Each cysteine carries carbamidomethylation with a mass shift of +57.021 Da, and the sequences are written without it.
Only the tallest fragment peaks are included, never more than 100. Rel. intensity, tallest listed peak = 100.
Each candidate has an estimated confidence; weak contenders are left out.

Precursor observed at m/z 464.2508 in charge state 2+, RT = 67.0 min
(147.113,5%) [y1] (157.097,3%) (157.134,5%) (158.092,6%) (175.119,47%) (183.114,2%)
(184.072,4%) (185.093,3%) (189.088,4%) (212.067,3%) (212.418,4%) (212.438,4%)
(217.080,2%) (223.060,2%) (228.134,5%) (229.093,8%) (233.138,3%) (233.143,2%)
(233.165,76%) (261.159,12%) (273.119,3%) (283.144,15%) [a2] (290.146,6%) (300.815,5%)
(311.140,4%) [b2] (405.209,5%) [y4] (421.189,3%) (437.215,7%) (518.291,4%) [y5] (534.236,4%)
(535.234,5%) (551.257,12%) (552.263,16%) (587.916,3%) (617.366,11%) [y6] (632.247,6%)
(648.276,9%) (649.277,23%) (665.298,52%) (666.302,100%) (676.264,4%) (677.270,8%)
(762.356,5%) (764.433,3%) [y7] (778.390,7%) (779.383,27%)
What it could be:
1. YFVLNGSK (90%)
Chemical formula: C44H66N10O12
Precursor error: +0.9 ppm
Bonds covered: 5 of 7
Protein: Complex I assembly factor ACAD9, mitochondrial (Acad9, B1WC61)
Protein positions: 208-215
Protein's organism: Rattus norvegicus
Measured neutral mass: 926.487 Da
Order not fixed by the main ion series: N5-S7
Likely also present: FLNNFDR [z=2] - y1 175.119, b2 261.159, y2 290.146, y3 437.215, y4 551.257, y5 665.298, y6 778.390

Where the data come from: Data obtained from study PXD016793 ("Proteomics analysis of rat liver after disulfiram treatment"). Species of origin: Rattus norvegicus. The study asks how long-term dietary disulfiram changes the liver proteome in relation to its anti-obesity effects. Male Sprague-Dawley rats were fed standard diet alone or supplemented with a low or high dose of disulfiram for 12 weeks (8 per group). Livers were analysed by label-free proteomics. Sample details: strain: Sprague-Dawley; material: liver; treatment: disulfiram; dose: 100 mg/kg body weight; medium: standard diet; time: 12 weeks. The digest was prepared with trypsin. Peptides were fragmented with HCD and the spectra were recorded on Q Exactive.